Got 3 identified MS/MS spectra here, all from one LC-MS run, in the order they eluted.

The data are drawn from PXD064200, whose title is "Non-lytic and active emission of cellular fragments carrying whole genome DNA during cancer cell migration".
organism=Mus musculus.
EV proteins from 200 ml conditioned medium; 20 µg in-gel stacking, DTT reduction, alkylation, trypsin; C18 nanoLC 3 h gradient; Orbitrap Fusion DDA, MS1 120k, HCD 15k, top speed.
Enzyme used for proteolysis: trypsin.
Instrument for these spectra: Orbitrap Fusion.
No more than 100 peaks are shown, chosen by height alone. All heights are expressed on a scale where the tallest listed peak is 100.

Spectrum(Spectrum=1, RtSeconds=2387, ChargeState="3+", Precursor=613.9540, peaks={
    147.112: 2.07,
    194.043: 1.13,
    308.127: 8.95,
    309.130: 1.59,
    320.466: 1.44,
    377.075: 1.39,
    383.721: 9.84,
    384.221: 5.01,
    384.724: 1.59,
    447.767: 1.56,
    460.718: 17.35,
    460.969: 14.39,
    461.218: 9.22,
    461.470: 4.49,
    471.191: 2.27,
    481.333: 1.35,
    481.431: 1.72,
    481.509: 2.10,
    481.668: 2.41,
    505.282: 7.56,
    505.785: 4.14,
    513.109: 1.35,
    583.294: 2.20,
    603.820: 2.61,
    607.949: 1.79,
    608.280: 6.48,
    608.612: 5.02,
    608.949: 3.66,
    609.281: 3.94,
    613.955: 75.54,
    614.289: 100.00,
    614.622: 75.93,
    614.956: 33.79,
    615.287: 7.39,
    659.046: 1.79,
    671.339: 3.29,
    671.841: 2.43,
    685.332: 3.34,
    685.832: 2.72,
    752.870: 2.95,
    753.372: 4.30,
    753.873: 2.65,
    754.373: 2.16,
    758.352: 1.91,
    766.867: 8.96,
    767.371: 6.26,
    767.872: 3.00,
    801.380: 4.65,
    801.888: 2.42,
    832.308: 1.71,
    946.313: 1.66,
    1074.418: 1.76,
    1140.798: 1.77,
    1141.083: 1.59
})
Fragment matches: y(1) at 147.112 | y(2) at 308.127 | y(2) isotope at 309.130 | b(6)^2+ at 383.721 | b(6)^2+ isotope at 384.221 | b(6)^2+ 2nd isotope at 384.724 | b(7)^2+ at 447.767 | y(3) at 471.191 | b(8)^2+ at 505.282 | b(8)^2+ isotope at 505.785 | parent-18^3+ at 607.949 | parent-17^3+ at 608.280 | parent-17^3+ isotope at 608.612 | parent-17^3+ 2nd isotope at 608.949 | parent-17^3+ 3rd isotope at 609.281 | parent^3+ at 613.955 | parent^3+ isotope at 614.289 | parent^3+ 2nd isotope at 614.622 | parent^3+ 3rd isotope at 614.956 | b(11)^2+ at 685.332 | b(11)^2+ isotope at 685.832 | b(12)-17^2+ at 758.352 | b(12)^2+ at 766.867 | b(12)^2+ isotope at 767.371 | b(12)^2+ 2nd isotope at 767.872 | y(7) at 946.313 | y(8) at 1074.418
Leading candidate: RRPQLDKDQC[Carboxymethyl]AYC[Carboxymethyl]K
Probability correct: 90%
Chemical formula: C75H122N24O26S2
Intensity explained: 79%
Observed mass: 1838.840 Da

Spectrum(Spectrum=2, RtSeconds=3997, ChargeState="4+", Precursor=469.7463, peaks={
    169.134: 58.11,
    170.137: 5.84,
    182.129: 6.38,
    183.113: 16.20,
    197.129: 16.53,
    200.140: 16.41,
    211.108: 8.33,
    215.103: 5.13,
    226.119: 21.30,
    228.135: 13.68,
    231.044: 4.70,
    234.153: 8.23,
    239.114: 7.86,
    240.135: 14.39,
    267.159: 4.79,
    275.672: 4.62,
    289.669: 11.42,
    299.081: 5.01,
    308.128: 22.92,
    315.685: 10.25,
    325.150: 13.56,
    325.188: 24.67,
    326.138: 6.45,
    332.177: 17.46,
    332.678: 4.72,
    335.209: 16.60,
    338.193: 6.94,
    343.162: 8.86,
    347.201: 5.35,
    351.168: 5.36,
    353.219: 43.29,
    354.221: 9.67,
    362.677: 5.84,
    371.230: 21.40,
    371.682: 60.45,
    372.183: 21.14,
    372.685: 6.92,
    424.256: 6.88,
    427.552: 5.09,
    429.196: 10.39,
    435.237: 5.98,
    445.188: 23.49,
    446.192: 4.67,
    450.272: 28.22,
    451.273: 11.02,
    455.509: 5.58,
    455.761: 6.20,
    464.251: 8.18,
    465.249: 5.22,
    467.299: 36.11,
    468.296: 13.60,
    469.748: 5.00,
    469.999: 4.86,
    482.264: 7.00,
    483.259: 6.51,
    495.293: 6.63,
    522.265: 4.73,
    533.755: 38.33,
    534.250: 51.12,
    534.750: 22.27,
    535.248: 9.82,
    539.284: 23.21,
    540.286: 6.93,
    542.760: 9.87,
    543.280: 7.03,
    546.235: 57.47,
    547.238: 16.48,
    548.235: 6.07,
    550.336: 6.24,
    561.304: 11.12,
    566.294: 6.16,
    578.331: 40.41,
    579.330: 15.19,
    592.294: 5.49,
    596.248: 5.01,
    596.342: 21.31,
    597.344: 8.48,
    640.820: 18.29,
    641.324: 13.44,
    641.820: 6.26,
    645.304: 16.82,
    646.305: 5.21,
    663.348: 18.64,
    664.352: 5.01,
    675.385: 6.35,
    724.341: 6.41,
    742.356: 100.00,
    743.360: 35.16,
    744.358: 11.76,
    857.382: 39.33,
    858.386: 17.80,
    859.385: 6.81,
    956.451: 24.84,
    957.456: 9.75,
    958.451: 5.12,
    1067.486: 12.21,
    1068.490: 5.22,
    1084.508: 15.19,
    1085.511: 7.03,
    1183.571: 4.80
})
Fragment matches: internal PV-28 at 169.134 | internal PV-28 isotope at 170.137 | internal PV at 197.129 | internal VQ-28 at 200.140 | internal VD at 215.103 | internal PQ at 226.119 | internal VQ at 228.135 | internal TH at 239.114 | b(2)-18 at 240.135 | b(5)-18^2+ at 289.669 | internal HC[Carboxymethyl] at 299.081 | y(2) at 308.128 | internal QPV at 325.188 | b(6)-18^2+ at 338.193 | internal QVD at 343.162 | b(6)^2+ at 347.201 | b(3)-18 at 353.219 | b(3)-18 isotope at 354.221 | y(6)-18^2+ at 362.677 | b(3) at 371.230 | y(6)^2+ at 371.682 | y(6)^2+ isotope at 372.183 | y(6)^2+ 2nd isotope at 372.685 | internal PVQV at 424.256 | y(11)^3+ at 427.552 | y(7)^2+ at 429.196 | internal PVTH at 435.237 | y(3) at 445.188 | y(3) isotope at 446.192 | b(4)-18 at 450.272 | b(4)-18 isotope at 451.273 | parent-18^4+ at 465.249 | internal KLPQ at 467.299 | parent^4+ at 469.748 | parent^4+ isotope at 469.999 | y(9)-18^2+ at 533.755 | y(9)-17^2+ at 534.250 | y(9)-17^2+ isotope at 534.750 | y(9)-17^2+ 2nd isotope at 535.248 | internal PVQVD at 539.284 | internal PVQVD isotope at 540.286 | y(9)^2+ at 542.760 | y(4) at 546.235 | y(4) isotope at 547.238 | b(5)-18 at 578.331 | b(5)-18 isotope at 579.330 | y(10)^2+ at 592.294 | internal PVTHC[Carboxymethyl] at 596.248 | b(5) at 596.342 | b(5) isotope at 597.344 | y(11)^2+ at 640.820 | y(11)^2+ isotope at 641.324 | y(11)^2+ 2nd isotope at 641.820 | y(5) at 645.304 | y(5) isotope at 646.305 | b(6)-18 at 675.385 | y(6)-18 at 724.341 | y(6) at 742.356 | y(6) isotope at 743.360 | y(6) 2nd isotope at 744.358 | y(7) at 857.382 | y(7) isotope at 858.386 | y(7) 2nd isotope at 859.385 | y(8) at 956.451 | y(8) isotope at 957.456 | y(8) 2nd isotope at 958.451 | y(9)-17 at 1067.486 | y(9)-17 isotope at 1068.490 | y(9) at 1084.508 | y(9) isotope at 1085.511 | y(10) at 1183.571
Leading candidate: EKLPQPVQVDPVTHC[Carboxymethyl]K
Probability correct: 99%
Chemical formula: C82H134N22O26S
Intensity explained: 84%
Protein: Integrin beta-1 (Itgb1, P09055)
Observed mass: 1874.956 Da

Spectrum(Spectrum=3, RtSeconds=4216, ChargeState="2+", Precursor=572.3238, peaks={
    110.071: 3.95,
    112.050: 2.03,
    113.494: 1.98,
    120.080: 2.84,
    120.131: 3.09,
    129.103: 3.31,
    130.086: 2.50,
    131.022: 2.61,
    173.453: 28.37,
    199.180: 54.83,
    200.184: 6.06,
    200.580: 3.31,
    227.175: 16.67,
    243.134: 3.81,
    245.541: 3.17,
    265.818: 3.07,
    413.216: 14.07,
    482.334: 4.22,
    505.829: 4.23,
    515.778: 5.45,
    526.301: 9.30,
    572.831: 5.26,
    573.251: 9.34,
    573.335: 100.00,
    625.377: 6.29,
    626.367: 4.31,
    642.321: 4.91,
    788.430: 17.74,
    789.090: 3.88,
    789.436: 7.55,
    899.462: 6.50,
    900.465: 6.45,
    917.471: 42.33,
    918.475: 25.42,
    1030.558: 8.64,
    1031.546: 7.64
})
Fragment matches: imm(H) at 110.071 | y(1)-18 at 129.103 | y(1)-17 at 130.086 | a(2) at 199.180 | a(2) isotope at 200.184 | b(2) at 227.175 | internal IE at 243.134 | y(3) at 413.216 | y(8)^2+ at 515.778 | y(4) at 526.301 | y(6) at 788.430 | y(6) isotope at 789.436 | y(7)-18 at 899.462 | y(7)-18 isotope at 900.465 | y(7) at 917.471 | y(7) isotope at 918.475 | y(8) at 1030.558
Leading candidate: IIEYVLHEK
Probability correct: 99%
Chemical formula: C54H86N12O15
Intensity explained: 54%
Protein: Transmembrane protease serine 11E (Tmprss11e, Q5S248)
Observed mass: 1142.633 Da